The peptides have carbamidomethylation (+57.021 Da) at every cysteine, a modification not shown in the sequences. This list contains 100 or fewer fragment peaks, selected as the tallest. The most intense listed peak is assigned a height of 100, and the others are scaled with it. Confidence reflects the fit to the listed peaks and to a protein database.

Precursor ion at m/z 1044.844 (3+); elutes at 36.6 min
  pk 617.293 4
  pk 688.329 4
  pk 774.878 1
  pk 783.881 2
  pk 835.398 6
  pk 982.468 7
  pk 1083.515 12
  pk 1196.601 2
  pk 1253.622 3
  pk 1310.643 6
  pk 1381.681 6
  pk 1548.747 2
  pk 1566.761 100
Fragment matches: y13^2 783.88 | b12 1566.76 | y13-H2O^2 774.88 | b12-H2O 1548.75
Peptide call: [+42.0106]-M[+15.9949]FTFFTILSLCFKSWEQIITM[+15.9949]EASK
Estimated probability: 50%
Also possible: none

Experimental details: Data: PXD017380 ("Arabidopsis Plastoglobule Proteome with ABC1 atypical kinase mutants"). The sample material stems from Arabidopsis thaliana. The sample: strain: Col-0; time: 2.5 weeks growth; medium: soil, 16 hour photoperiod. The digestion used trypsin. The instrument in this experiment was Q Exactive.